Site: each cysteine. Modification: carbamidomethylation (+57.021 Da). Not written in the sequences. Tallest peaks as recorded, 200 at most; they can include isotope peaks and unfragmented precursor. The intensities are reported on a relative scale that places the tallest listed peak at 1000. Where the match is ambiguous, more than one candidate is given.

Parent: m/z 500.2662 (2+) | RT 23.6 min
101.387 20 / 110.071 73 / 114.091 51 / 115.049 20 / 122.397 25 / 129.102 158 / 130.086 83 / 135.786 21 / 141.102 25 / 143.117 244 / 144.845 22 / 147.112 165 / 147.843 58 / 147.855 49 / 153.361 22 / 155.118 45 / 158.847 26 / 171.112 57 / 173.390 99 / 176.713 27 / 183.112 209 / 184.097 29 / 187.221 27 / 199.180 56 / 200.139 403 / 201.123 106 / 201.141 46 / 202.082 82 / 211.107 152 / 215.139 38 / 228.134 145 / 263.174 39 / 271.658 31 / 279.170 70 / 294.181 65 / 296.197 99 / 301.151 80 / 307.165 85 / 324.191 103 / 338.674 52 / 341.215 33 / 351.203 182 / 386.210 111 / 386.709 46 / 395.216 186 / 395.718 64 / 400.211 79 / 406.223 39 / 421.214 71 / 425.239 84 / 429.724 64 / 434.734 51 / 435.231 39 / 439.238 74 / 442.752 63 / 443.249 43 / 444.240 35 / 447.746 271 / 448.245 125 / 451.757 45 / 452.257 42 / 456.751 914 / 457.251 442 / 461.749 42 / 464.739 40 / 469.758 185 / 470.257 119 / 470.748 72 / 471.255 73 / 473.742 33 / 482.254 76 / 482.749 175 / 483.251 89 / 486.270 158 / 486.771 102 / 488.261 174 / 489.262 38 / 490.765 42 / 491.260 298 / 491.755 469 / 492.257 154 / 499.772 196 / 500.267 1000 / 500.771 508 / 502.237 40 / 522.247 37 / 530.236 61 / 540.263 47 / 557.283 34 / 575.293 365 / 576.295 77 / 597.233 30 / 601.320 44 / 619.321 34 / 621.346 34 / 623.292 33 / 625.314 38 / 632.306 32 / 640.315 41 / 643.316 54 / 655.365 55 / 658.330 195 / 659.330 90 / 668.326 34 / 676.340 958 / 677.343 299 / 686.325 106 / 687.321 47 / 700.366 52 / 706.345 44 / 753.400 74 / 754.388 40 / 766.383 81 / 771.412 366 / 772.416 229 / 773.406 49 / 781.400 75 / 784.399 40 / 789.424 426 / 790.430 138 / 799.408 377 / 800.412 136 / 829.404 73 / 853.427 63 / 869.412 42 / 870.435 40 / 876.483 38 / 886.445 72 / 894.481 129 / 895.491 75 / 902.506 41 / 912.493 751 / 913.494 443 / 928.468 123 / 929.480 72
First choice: N(-17.03)LLTSHGFK
How sure: fairly high, 90%
PTMs: ammonia loss on N1
Calculated monoisotopic mass: 998.5185 Da
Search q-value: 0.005
Source protein: Periplasmic oligopeptide-binding protein (oppA, A0A0D8FXN5)
Residues: 427-435
Assigned peaks: [(110.071, "Imm-H"), (129.102, "y1-H2O"), (130.086, "y1-NH3"), (147.112, "y1"), (183.112, "a2"), (211.107, "b2"), (215.139, "int(LT)"), (294.181, "y2"), (296.197, "a3"), (307.165, "b3-NH3"), (324.191, "b3"), (338.674, "y6 2+"), (351.203, "y3"), (386.210, "y7-H2O 2+"), (386.709, "y7-H2O 2+ isotope"), (395.216, "y7 2+"), (395.718, "y7 2+ isotope"), (425.239, "b4"), (442.752, "y8-H2O 2+"), (443.249, "y8-H2O 2+ isotope"), (451.757, "y8 2+"), (452.257, "y8 2+ isotope"), (488.261, "y4"), (489.262, "y4 isotope"), (491.260, "p-H2O 2+"), (491.755, "p-NH3 2+"), (492.257, "p-NH3 2+ isotope"), (500.267, "p 2+"), (500.771, "p 2+ isotope"), (557.283, "y5-H2O"), (575.293, "y5"), (576.295, "y5 isotope"), (632.306, "b6-NH3"), (658.330, "y6-H2O"), (659.330, "y6-H2O isotope"), (676.340, "y6"), (677.343, "y6 isotope"), (706.345, "b7"), (771.412, "y7-H2O"), (772.416, "y7-H2O isotope"), (789.424, "y7"), (790.430, "y7 isotope"), (853.427, "b8"), (902.506, "y8")]

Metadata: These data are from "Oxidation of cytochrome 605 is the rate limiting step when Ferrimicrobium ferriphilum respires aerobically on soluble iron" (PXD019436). The biological source of the sample is Ferrimicrobium acidiphilum DSM 19497. Conditions of this sample: run type: fraction series; strain: DSM 19497; material: cells; fraction: basic reverse phase fraction 11. Cleaved with trypsin. MS/MS on Orbitrap Fusion, fragmentation by HCD.